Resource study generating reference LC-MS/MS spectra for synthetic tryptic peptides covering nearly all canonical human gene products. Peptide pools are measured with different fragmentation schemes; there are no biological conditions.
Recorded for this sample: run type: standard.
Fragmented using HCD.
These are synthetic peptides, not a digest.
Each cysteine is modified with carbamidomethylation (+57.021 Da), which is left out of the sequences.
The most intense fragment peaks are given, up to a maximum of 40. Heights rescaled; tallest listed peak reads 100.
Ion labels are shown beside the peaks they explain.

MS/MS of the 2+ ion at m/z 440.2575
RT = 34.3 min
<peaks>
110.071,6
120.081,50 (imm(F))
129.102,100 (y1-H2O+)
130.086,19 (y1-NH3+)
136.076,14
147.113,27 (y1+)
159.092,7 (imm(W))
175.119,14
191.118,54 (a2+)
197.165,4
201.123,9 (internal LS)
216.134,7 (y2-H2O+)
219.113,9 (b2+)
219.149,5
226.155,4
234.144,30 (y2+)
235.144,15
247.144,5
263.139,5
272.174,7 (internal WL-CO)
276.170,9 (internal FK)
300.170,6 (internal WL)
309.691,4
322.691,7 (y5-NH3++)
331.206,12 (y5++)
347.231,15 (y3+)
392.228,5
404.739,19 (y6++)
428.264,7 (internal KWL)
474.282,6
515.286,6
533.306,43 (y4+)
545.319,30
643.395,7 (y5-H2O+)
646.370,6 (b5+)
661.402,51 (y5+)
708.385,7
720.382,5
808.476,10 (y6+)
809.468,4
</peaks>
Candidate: AFKWLSK (near certain)
PTMs: none; Elemental formula: C44H66N10O9; Mass error: -1.1 ppm; Explained intensity: 79%; Backbone bonds with an ion: 6 of 6; Observed mass: 878.500 Da